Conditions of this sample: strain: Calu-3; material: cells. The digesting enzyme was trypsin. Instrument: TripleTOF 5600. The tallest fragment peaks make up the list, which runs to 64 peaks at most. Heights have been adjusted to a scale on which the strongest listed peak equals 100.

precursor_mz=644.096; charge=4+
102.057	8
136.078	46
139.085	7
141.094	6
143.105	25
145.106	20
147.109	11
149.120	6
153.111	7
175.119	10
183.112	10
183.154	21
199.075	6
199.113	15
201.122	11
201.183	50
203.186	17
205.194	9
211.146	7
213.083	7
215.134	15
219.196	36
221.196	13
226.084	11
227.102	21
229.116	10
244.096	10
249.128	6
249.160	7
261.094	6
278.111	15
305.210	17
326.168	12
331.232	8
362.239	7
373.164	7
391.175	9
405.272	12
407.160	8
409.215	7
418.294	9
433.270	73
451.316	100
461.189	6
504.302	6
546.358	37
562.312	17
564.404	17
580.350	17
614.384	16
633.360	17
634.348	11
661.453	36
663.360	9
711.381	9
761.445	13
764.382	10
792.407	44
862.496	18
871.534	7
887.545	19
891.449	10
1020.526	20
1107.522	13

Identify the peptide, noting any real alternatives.
[+304.2054]-QETEVELYNEFPEPIK[+304.2054] (prob. 0.99)

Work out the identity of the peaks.
451.316 → y1 +K[+304.2054]
564.404 → y2 +I
661.453 → y3 +P
331.232 → y3^2
887.545 → y5 +PE
433.270 → b1 +[+304.2054]-Q
562.312 → b2 +E
663.360 → b3 +T
792.407 → b4 +E
1020.526 → b6 +VE
405.272 → a1
136.078 → imm(Y)
305.210 → cleaved tag

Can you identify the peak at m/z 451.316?
m/z 451.316 is y1: the last residue (K), charge 1+.

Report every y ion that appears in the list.
y1, y2, y3 and y5.